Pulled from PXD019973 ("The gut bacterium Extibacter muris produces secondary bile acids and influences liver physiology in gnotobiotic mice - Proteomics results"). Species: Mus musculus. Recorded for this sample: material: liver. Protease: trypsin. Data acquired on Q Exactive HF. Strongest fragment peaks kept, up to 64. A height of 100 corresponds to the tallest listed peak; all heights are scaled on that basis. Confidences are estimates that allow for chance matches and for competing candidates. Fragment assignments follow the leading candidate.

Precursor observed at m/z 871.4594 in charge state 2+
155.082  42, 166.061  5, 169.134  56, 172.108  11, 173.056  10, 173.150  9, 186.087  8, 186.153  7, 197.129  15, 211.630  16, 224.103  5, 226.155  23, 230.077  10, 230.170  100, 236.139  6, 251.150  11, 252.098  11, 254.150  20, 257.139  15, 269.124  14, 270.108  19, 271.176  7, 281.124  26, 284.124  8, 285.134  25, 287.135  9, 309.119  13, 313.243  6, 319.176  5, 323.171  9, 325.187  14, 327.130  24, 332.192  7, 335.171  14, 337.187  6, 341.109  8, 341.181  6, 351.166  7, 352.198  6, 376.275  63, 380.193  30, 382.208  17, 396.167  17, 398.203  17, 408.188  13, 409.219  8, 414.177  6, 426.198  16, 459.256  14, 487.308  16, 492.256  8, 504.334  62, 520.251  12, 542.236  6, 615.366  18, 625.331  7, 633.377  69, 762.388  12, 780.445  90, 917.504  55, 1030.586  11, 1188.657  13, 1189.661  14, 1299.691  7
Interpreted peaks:
376.275 y1 +K[+229.1629]
504.334 y2 +Q
633.377 y3 +E
780.445 y4 +F
917.504 y5 +H
1030.586 y6 +I
1188.657 y8 +GT
173.056 b2 +GD
230.077 b3 +G
327.130 b4 +P
426.198 b5 +V
487.308 y2-NH3
615.366 y3-H2O
1299.691 y9-NH3
309.119 b4-H2O
408.188 b5-H2O
398.203 a5
155.082 int. GP
169.134 int. PV-CO
186.087 int. QG
197.129 int. PV
251.150 int. IH
254.150 int. GPV
257.139 int. HF-CO
269.124 int. QGT-H2O
270.108 int. DGP
285.134 int. HF
287.135 int. QGT
325.187 int. PVQ
352.198 int. TIH
382.208 int. GPVQ
396.167 int. HFE-H2O
409.219 int. GTIH
414.177 int. HFE
542.236 int. HFEQ
230.170 tag ion
1189.661 y8 13C
Hits: {"GDGPVQGTIHFEQK[+229.1629]": "firm, 99%"}
PTMs: a TMT 6/10/11-plex tag on K14; Cleavages seen: 11 of 13; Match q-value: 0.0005; Source protein: Superoxide dismutase [Cu-Zn] (Sod1, P08228); Residues: 11-24; Neutral mass: 1740.904 Da; Order taken from the database: G1-D2, G7-T8